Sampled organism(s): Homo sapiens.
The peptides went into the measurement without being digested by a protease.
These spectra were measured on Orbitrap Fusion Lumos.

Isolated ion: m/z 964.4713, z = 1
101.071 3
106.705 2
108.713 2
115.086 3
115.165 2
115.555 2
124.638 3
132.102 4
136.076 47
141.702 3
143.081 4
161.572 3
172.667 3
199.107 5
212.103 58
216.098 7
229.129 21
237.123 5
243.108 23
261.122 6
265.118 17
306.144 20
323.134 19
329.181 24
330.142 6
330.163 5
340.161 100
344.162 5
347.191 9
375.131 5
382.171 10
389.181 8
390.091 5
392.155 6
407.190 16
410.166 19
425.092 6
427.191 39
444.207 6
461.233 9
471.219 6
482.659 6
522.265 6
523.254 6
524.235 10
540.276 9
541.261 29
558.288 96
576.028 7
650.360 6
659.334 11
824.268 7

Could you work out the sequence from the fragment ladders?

Precursor: m/z 964.4713; charge: 1+; neutral mass: 963.464 Da.

y series (read from the C-terminus; start 19.018, water plus a proton):
y1 132.102: +113.084 = L/I
y3 347.191: +215.089 = possibly N + T, or Q + S
y4 461.233: +114.042 = N
y5 558.288: +97.055 = P
y6 659.334: +101.046 = T
Last y -> MH+ (whole peptide): 305.14 = unidentified residues

b ions, from the N-terminus, starting at a proton (1.007):
b2 143.081: +142.074 = perhaps A + A
b3 306.144: +163.063 = Y
b4 407.190: +101.046 = T

What the steps support is [gap 142.074]YTPN[gap 215.089]L; they leave the rest open. Each L may be isoleucine.

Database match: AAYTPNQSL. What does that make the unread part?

142.074: AA, 142.074 by calculation
215.089: QS, 215.091 by calculation
The whole peptide comes to 963.466 Da, against 963.464 measured.

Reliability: almost certain, 99%
Annotation: imm Q = 101.071, a2+ = 115.086, y1+ = 132.102, imm Y = 136.076, b2+ = 143.081, b3+ = 306.144, y3-H2O+ = 329.181, internal NQS = 330.142, internal PNQ = 340.161, y3+ = 347.191, b4-H2O+ = 389.181, b4+ = 407.190, internal PNQS = 427.191, y4-NH3+ = 444.207, y4+ = 461.233, y5-H2O+ = 540.276, y5-NH3+ = 541.261, y5+ = 558.288, y6+ = 659.334